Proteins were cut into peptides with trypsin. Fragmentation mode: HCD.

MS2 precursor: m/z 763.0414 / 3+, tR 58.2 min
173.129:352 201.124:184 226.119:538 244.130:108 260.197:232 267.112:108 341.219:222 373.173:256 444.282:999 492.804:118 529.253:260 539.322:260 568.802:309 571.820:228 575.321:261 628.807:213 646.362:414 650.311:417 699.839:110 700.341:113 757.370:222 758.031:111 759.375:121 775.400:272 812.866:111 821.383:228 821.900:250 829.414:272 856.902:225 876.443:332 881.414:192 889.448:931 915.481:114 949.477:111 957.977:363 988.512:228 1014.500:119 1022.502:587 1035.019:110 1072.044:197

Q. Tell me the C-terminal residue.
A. Lysine, symbol K.

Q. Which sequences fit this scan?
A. (+43.01)-TVEYHRLDQNVNEAMPSLK
Certainty: secure

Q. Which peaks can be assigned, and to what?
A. 173.129 = int(SL-28) | 201.124 = int(SL) | 226.119 = b2-18 | 244.130 = b2 | 260.197 = y2 | 373.173 = b3 | 444.282 = y4 | 529.253 = b8(2+) | 575.321 = y5 | 646.362 = y6 | 650.311 = b10(2+) | 699.839 = b11(2+) | 700.341 = b11(2+) M+1 | 757.370 = precursor-17(3+) | 775.400 = y7 | 812.866 = b13-17(2+) | 821.383 = b13(2+) | 856.902 = b14(2+) | 876.443 = y15(2+) | 889.448 = y8 | 949.477 = y16-17(2+) | 957.977 = y16(2+) | 988.512 = y9 | 1022.502 = y17(2+) | 1072.044 = y18(2+)